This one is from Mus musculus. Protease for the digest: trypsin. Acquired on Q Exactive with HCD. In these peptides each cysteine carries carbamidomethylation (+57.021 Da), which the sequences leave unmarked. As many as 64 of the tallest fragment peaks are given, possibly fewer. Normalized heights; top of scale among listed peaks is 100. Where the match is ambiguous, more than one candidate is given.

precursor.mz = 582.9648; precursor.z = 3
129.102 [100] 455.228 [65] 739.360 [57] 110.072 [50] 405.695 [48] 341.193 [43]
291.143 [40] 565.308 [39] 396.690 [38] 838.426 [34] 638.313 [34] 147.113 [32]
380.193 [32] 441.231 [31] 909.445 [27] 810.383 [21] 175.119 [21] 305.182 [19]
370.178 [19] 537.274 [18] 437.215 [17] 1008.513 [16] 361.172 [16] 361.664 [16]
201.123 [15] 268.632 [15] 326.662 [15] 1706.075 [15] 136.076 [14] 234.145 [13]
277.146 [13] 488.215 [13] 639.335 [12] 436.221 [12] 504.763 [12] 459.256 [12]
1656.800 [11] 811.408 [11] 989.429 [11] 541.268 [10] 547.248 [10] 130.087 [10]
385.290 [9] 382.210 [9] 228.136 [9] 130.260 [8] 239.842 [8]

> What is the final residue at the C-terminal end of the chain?
Residue: lysine (K).

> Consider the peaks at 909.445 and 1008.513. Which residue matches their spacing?
The spacing comes out at 99.068. That corresponds to valine (V), residue mass 99.068.

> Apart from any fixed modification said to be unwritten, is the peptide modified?
Nope.

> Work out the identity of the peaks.
110.072 Imm-H; 129.102 y1-H2O; 130.087 y1-NH3; 147.113 y1; 201.123 int VT; 234.145 y2; 291.143 b5++; 305.182 y3; 326.662 b6++; 361.172 b7-H2O++; 361.664 b7-NH3++; 370.178 b7++; 396.690 b8-H2O++; 405.695 b8++; 436.221 y4; 455.228 b9++; 504.763 b10++; 537.274 y5; 638.313 y6; 739.360 b7; 810.383 b8; 838.426 y8; 909.445 b9; 1008.513 b10

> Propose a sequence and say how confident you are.
  KSNNHASAVVTTTMASK - 99%

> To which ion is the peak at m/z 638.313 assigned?
At m/z 638.313 the ion is y6, which denotes the last 6 residues (TTMASK), charge 1+.